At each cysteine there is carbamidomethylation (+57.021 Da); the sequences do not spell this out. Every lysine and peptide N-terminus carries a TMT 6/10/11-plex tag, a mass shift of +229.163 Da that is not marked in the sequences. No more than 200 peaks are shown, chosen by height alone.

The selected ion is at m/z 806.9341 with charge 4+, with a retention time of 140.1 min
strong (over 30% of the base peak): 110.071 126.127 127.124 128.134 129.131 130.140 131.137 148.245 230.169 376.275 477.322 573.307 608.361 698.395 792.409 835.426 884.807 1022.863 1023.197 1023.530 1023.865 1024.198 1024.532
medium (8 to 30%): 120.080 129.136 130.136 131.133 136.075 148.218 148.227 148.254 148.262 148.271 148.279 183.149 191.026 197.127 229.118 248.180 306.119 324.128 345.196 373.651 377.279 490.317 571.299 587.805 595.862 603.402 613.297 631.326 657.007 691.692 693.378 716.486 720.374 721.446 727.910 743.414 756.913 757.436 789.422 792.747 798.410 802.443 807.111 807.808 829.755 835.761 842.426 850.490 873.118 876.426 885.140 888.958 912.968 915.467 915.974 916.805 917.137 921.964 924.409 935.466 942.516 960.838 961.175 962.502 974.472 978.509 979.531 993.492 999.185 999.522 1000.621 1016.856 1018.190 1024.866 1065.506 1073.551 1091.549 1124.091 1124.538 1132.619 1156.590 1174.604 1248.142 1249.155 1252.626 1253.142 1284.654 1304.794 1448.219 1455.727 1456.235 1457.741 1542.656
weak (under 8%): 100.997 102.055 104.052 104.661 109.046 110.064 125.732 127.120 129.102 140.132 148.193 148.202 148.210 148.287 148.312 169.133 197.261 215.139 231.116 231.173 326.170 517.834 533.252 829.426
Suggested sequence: DIDFLKEEEHDRFLEEIMTK 99%
Mods: only the fixed ones | Elemental formula: C136[13C]12H233N30[15N]3O44S | Calculated monoisotopic mass: 3223.7044 Da | Error: +0.9 ppm | Intensity explained: 48% | Cleavages seen: 13 of 19 | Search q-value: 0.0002 | Source protein: Inosine-5'-monophosphate dehydrogenase (IMPDH2, A0ABI8ASS7) | Protein positions: 162-181 | Precursor neutral mass: 3223.707 Da
Explained peaks: {"127.124": "tag reporter", "130.140": "tag reporter", "131.137": "tag reporter", "126.127": "tag reporter", "128.134": "tag reporter", "376.275": "y1", "230.169": "cleaved tag", "573.307": "b3", "698.395": "y9++", "129.131": "tag reporter", "110.071": "Imm-H", "884.807": "y17+++", "477.322": "y2", "835.426": "b16+++", "792.409": "b15+++", "608.361": "y3", "120.080": "Imm-F", "915.467": "b11++", "915.974": "b11++ 13C", "885.140": "y17+++ 13C", "1252.626": "b16++", "721.446": "y4", "873.118": "b17+++", "850.490": "y5", "792.747": "b15+++ 13C", "960.838": "y19+++", "888.958": "y12++", "789.422": "b9++", "961.175": "y19+++ 13C", "979.531": "y6", "595.862": "b6++", "835.761": "b16+++ 13C", "962.502": "y6-NH3", "377.279": "y1 13C", "345.196": "b1", "916.805": "b18+++", "917.137": "b18+++ 13C", "130.136": "tag reporter", "129.136": "tag reporter", "720.374": "b4", "131.133": "tag reporter", "231.173": "cleaved tag 13C", "127.120": "tag reporter", "102.055": "Imm-E", "104.052": "Imm-M"}
Probably co-isolated: QLSAQGQMTQLCELINK, charge 3, m/z 807.44; its peaks: y2 490.317, y3 603.402, y4 716.486, b5 757.436, b7 942.516, b8 1073.551, b9 1174.604

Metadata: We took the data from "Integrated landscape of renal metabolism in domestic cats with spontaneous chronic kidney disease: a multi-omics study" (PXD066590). The analysed material came from Felis catus. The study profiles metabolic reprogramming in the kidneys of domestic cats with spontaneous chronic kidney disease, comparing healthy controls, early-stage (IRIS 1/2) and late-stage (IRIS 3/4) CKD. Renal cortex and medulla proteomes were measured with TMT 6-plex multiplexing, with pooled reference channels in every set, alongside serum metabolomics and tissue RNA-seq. Experimental condition: material: kidney cortex. Proteins were cut into peptides with trypsin. These spectra were measured on Orbitrap Fusion Lumos.